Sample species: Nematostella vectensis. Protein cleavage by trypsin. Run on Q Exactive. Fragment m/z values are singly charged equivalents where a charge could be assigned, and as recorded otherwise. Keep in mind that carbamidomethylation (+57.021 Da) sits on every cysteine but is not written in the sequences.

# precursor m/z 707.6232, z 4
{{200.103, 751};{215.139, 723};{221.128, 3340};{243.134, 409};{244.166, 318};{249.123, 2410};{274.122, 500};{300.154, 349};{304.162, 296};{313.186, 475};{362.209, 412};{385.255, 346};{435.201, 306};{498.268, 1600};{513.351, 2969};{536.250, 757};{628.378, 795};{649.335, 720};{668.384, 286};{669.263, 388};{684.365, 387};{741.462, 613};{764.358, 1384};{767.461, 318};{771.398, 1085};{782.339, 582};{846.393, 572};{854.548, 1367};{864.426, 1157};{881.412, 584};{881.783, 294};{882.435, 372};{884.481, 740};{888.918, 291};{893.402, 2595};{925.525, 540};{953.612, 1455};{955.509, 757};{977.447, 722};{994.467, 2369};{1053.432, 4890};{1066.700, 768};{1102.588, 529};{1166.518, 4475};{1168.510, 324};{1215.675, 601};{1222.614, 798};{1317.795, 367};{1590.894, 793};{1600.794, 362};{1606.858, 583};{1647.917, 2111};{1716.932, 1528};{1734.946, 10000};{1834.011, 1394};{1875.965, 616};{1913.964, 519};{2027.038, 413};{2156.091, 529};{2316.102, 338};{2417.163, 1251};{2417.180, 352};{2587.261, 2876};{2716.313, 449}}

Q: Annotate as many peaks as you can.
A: 244.166 = y2 +PK, 513.351 = y4 +LR, 628.378 = y5 +D, 741.462 = y6 +L, 854.548 = y7 +L, 953.612 = y8 +V, 1066.700 = y9 +L, 1317.795 = y11 +NH, 1590.894 = y14 +GTD, 1647.917 = y15 +G, 1734.946 = y16 +S, 1834.011 = y17 +V, 881.783 = y24^3+, 994.467 = b9, 1716.932 = y16-18, 846.393 = b8-17, 977.447 = b9-17

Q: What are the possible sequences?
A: ALTDKGYNMVSGGTDNHLVLLDLRPK [firm, 99%]